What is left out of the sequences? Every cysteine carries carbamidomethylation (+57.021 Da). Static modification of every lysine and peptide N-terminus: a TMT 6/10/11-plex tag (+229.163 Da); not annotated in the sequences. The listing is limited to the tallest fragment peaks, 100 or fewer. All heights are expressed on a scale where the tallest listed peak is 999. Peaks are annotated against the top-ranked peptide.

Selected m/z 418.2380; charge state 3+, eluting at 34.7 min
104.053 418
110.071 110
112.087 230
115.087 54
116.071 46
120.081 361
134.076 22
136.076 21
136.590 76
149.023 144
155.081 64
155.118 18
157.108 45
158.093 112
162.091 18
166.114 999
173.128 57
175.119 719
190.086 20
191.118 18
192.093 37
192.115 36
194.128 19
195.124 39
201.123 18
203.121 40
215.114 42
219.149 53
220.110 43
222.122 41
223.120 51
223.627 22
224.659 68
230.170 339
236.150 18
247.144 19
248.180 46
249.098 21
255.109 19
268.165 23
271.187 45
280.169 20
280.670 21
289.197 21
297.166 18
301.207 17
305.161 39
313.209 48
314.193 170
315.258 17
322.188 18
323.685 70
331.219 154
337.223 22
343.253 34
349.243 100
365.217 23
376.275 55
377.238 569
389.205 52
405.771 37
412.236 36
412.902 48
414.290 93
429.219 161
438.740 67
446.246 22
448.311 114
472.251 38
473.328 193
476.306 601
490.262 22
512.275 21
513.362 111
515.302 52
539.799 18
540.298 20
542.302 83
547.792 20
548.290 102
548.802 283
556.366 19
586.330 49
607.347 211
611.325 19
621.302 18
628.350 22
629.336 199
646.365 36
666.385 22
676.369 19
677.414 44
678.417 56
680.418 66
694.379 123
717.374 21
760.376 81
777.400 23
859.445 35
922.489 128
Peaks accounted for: 175.119 [y1 +R] | 331.219 [y2 +R] | 166.114 [y2²⁺] | 446.246 [y3 +D] | 223.627 [y3²⁺] | 280.169 [y4²⁺ +L] | 438.740 [y7²⁺ +GYP] | 377.238 [b1 +F] | 694.379 [b4 +GYP] | 922.489 [b6 +LD] | 539.799 [b7²⁺ +R] | 157.108 [y1-H2O] | 158.093 [y1-NH3] | 313.209 [y2-H2O] | 314.193 [y2-NH3] | 429.219 [y3-NH3] | 215.114 [y3-NH3²⁺] | 542.302 [y4-NH3] | 859.445 [y7-NH3] | 676.369 [b4-H2O] | 349.243 [a1] | 666.385 [a4] | 412.236 [parent-H2O³⁺] | 112.087 [imm R-NH3] | 120.081 [imm F] | 136.076 [imm Y] | 230.170 [whole tag] | 540.298 [b7²⁺ isotope]
Putative peptide: FGYPLDRR (90%)
Monoisotopic mass: 1251.6927 Da
Error: -0.4 ppm
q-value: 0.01
From protein: Cryptocyanin (A0A0A6ZD98)
Protein positions: 639-646
Observed mass: 1251.692 Da
Cleavage: one end was not made by the enzyme
Stretches of unproven order: G2-P4

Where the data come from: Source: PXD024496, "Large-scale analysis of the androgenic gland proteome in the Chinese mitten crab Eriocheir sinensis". Sampled organism(s): Eriocheir sinensis. Androgenic glands ground in liquid nitrogen, sonicated in lysis buffer, proteins digested; peptides likely fractionated and analysed by LC-MS/MS on a Q Exactive HF. The sample: material: androgenic gland. Enzyme: trypsin. Fragment spectra were generated by HCD and measured on Q Exactive HF.